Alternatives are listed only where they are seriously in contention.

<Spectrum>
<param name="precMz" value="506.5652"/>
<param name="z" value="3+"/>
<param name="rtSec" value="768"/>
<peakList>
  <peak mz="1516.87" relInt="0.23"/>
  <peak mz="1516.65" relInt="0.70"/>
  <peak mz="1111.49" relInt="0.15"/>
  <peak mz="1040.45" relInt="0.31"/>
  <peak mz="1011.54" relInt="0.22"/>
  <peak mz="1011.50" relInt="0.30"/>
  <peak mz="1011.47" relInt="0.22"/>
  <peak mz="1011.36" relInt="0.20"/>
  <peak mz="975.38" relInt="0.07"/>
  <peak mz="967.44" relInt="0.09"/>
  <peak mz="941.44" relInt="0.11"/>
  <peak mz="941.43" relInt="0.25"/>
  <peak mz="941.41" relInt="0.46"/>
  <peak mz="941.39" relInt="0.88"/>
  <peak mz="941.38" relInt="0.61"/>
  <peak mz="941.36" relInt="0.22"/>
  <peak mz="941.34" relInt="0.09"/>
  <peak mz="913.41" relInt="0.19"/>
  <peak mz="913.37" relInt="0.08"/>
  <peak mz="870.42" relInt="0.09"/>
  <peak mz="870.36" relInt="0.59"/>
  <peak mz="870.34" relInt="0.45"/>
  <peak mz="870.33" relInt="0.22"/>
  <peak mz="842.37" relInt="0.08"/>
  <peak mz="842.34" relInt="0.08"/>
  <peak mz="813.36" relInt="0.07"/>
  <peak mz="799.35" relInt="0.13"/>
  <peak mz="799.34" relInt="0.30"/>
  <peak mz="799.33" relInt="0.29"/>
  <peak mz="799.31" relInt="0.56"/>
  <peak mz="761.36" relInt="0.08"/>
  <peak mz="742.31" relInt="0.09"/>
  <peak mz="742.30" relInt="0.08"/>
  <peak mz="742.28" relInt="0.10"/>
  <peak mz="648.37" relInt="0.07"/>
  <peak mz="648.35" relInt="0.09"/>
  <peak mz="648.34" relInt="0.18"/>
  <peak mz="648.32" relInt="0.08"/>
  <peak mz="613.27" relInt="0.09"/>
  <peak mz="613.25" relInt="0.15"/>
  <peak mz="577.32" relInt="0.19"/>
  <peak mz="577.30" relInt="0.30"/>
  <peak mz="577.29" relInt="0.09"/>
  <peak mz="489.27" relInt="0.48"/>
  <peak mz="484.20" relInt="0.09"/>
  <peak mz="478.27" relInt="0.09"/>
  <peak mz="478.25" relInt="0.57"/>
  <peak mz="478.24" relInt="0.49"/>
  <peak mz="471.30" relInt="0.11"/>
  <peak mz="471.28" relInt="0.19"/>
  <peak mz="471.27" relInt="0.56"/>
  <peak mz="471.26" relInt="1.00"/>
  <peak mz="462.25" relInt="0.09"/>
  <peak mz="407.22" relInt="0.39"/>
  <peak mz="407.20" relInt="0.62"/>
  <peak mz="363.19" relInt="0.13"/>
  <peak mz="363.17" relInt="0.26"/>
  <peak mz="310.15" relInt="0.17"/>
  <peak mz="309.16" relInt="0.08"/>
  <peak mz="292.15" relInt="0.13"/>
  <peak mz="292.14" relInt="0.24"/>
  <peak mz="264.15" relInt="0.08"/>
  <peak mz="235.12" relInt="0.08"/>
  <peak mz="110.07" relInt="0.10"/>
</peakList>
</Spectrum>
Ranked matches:
1. RPDDEEGAAVAPGHP | 99%
PTMs: none | Monoisotopic mass: 1516.6906 Da | Error: -11.1 ppm | Backbone bonds with an ion: 9 of 14 | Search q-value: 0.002 | Species: Homo sapiens | Neutral mass: 1516.674 Da | Order not fixed by the main ion series: R1-D4, G13-P15
What each peak is: 310.15 (y3 +GHP) | 407.20 (y4 +P) | 478.24 (y5 +A) | 577.30 (y6 +V) | 648.35 (y7 +A) | 484.20 (b4) | 613.25 (b5 +E) | 742.30 (b6 +E) | 799.33 (b7 +G) | 870.36 (b8 +A) | 941.39 (b9 +A) | 1040.45 (b10 +V) | 1111.49 (b11 +A) | 235.12 (y2-H2O) | 292.14 (y3-H2O) | 842.37 (a8) | 363.17 (int. APGH) | 110.07 (Imm-H)

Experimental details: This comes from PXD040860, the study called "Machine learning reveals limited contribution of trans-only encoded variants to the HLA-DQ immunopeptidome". Species sampled: Homo sapiens. Protease digestion: not performed. The measurements were made on TripleTOF 5600.